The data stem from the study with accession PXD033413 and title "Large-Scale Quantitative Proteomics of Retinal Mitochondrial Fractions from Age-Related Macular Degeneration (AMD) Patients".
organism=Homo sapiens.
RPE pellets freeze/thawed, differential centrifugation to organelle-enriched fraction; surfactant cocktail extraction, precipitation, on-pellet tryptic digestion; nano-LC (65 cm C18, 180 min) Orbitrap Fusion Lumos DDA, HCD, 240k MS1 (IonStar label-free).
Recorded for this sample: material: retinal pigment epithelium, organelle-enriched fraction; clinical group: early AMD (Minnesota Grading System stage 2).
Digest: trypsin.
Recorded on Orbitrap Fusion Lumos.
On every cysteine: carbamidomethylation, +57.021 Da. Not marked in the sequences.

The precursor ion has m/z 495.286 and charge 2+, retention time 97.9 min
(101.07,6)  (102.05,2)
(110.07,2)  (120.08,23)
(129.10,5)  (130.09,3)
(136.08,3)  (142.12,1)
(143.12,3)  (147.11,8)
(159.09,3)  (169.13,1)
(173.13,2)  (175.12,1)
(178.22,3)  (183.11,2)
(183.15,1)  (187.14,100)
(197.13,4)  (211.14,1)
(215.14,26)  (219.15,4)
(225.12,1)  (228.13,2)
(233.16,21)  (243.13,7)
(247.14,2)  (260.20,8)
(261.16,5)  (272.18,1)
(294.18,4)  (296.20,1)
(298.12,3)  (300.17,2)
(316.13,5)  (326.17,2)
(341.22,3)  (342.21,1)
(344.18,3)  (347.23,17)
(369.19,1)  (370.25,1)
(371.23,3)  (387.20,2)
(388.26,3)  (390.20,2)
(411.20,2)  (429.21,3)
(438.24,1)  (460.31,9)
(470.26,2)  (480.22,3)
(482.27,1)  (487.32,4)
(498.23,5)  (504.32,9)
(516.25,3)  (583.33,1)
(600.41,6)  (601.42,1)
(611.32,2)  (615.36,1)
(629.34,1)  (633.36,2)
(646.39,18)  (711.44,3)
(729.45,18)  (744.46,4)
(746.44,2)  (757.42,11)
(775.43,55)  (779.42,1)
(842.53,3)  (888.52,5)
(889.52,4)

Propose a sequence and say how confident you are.
TLEWLSLK (0.99)

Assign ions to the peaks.
187.14	a2
775.43	y6
215.14	b2
646.39	y5
347.23	y3
757.42	y6-H2O
460.31	y4
260.20	y2
147.11	y1
243.13	int LE
316.13	int EW
129.10	y1-H2O
888.52	y7
197.13	b2-H2O
516.25	int EWLS
298.12	int EW-H2O
429.21	int LEW
130.09	y1-NH3
344.18	b3
159.09	imm(W)
102.05	imm(E)
326.17	b3-H2O
411.20	int LEW-H2O
387.20	int WLS
300.17	int WL
272.18	int WL-CO
369.19	int WLS-H2O
225.12	int LE-H2O
Likely interfering peptide: FLELVQLK, 2+, precursor 495.30. Ions: b2 261.16, y3 388.26, b3 390.20, y4 487.32, y5 600.41, y6 729.45, y7 842.53